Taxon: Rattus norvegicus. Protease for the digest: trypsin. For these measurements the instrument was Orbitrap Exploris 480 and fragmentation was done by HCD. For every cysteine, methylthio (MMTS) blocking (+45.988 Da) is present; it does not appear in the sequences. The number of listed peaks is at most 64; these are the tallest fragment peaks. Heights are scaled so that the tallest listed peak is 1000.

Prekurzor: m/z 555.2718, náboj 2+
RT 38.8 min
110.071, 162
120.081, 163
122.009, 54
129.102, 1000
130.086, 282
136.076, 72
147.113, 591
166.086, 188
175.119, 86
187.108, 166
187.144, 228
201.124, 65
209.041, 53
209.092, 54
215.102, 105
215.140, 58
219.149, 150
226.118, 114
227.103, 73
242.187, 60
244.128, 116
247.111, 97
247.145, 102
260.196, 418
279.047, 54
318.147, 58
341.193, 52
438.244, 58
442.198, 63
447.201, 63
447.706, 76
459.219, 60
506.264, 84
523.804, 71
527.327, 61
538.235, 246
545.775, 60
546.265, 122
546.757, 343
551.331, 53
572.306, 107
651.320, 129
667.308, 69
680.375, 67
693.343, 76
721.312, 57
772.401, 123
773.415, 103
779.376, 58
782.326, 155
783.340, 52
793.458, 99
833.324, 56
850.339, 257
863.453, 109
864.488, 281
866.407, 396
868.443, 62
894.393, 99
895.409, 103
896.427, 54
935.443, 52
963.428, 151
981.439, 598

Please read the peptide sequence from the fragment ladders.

Charge 2+ and m/z 555.2718 put the neutral mass of the precursor at 1108.529 Da.

The y-ion series, read from the C-terminus, with a start of 19.018 (water plus a proton):
y1 147.113: +128.095 = K
y2 260.196: +113.083 = L/I
y4 538.235: +278.039 = maybe C(+45.99) + E; order not shown
y5 651.320: +113.085 = L/I
y6 779.376: +128.056 = Q
y7 866.407: +87.031 = S
y8 981.439: +115.032 = D
Spacing between the final y ion and MH+: 128.10 = K

b ladder as read from the N-terminus, with a proton (1.007) as the base:
b2 244.128: +243.121 = maybe D + K, or G + W, or R + S; order not shown
b4 459.219: +215.091 = maybe N + T, or Q + S; order not shown
b5 572.306: +113.087 = L/I
b7 850.339: +278.033 = maybe C(+45.99) + E; order not shown
b8 963.428: +113.089 = L/I
The whole peptide (MH+ - H2O) lies 128.10 above the last b ion, matching K

Together the steps give KDSQL<gap 278.033>LK, with each open stretch written as its mass. I and L are not distinguished.

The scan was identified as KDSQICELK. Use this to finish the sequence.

C(+45.99)E weighs 278.039, for the gap of 278.033.
Its calculated mass is 1108.526 Da, and the precursor gives 1108.529.

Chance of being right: 99%
Interpreted peaks: 129.102 = y1-18, 130.086 = y1-17, 147.113 = y1, 226.118 = b2-18, 227.103 = b2-17, 242.187 = y2-18, 244.128 = b2, 260.196 = y2, 279.047 = internal CE, 442.198 = b4-17, 459.219 = b4, 538.235 = y4, 546.265 = precursor-18^2, 546.757 = precursor-17^2, 572.306 = b5, 651.320 = y5, 779.376 = y6, 833.324 = b7-17, 850.339 = b7, 866.407 = y7, 963.428 = b8, 981.439 = y8